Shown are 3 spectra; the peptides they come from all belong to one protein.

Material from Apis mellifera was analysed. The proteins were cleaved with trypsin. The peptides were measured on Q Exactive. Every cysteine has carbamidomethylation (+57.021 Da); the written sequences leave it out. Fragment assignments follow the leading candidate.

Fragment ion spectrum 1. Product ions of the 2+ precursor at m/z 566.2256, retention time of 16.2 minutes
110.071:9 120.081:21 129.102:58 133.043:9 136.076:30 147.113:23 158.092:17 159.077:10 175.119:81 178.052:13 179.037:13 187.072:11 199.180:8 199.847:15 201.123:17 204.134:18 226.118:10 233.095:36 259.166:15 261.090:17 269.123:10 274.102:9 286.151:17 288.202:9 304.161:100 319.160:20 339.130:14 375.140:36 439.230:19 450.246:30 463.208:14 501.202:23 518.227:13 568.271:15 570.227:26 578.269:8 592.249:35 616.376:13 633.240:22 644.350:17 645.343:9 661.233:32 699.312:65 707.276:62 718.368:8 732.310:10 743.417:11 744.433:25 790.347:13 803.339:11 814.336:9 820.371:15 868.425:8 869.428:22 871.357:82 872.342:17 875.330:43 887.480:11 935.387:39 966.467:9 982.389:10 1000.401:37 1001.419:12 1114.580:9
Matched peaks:
mz,ion
175.119,y1 +R
439.230,y3 +TY
568.271,y4 +E
699.312,y5 +M
814.336,y6 +D
871.357,y7 +G
1000.401,y8 +E
261.090,b2 +ME
158.092,y1-NH3
982.389,y8-H2O
233.095,a2
136.076,immonium Y
Match: MEGDMETYR (99%)
Probably mixed in: DRDNCVDIDECQR, charge 3, m/z 565.57; its peaks: y3 463.208, b4 501.202, y4 592.249, b5 661.233, y5 707.276, b7 875.330, y7 935.387

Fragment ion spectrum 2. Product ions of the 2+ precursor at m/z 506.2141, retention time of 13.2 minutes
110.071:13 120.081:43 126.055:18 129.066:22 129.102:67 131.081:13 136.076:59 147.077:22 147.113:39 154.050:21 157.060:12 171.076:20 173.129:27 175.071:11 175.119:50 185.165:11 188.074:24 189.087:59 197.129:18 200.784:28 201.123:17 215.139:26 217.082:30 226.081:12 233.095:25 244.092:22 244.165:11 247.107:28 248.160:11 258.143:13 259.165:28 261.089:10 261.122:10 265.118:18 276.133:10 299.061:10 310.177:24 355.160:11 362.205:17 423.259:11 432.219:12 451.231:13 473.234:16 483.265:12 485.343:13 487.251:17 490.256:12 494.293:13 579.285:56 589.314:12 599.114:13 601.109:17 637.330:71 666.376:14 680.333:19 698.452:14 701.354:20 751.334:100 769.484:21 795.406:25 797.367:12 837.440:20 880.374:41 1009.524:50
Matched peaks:
mz,ion
175.119,y1 +R
432.219,y4 +AGE
579.285,y5 +F
751.334,y7 +GD
880.374,y8 +E
261.089,b2 +ME
233.095,a2
276.133,internal FAG
120.081,immonium F
Match: MEGDFAGER (99%)

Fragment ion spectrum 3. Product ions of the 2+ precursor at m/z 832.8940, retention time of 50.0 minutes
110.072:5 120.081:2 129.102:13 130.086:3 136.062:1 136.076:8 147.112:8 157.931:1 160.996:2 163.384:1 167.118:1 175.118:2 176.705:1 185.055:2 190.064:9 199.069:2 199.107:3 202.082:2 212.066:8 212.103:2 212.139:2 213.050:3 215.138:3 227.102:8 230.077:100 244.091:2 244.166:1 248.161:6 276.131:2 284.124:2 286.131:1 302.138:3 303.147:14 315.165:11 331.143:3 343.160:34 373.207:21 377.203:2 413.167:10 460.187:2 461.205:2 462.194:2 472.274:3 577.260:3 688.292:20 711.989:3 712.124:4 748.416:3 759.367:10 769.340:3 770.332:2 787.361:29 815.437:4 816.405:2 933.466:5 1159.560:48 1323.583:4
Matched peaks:
mz,ion
147.112,y1 +K
373.207,y3 +PE
472.274,y4 +V
933.466,y8
1159.560,y10 +PE
230.077,b2 +DN
343.160,b3 +L
129.102,y1-H2O
130.086,y1-NH3
212.066,b2-H2O
213.050,b2-NH3
202.082,a2
315.165,a3
199.107,internal PE-CO
227.102,internal PE
284.124,internal PEG
413.167,internal PEGE
462.194,internal GEFQ
688.292,internal PEGEFQ
120.081,immonium F
136.076,immonium Y
Match: DNLYPEGEFQVPEK (99%)

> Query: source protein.
Titin isoform X1 (LOC408677, A0A7M7GXZ5).